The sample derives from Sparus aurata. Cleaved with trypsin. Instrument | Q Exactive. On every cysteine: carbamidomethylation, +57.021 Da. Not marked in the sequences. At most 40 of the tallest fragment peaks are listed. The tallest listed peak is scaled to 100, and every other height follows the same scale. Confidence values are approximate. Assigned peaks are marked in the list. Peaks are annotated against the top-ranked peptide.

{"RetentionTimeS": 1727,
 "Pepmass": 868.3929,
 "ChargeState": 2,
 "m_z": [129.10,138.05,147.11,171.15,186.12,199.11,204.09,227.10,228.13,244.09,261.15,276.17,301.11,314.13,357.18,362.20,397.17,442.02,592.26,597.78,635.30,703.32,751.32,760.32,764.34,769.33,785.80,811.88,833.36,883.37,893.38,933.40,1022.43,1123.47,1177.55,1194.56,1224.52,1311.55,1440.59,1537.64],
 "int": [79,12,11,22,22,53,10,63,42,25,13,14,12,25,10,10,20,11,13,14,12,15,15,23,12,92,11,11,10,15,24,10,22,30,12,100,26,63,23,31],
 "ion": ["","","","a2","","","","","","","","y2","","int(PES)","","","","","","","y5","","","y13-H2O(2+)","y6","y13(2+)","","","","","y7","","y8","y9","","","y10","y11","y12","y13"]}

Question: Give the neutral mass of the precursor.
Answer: 1734.771 Da; that is (m/z − 1.00728) times 2.

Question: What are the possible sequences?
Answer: VVPESTTEEETEETR, probability 99%
Probably mixed in: INEGKPTLYQDDTNK, 2+, precursor 868.43. Ions: y1 147.11, b2 228.13, y2 261.15, b3 357.18, y3 362.20, y5 592.26, y7 883.37, y10 1194.56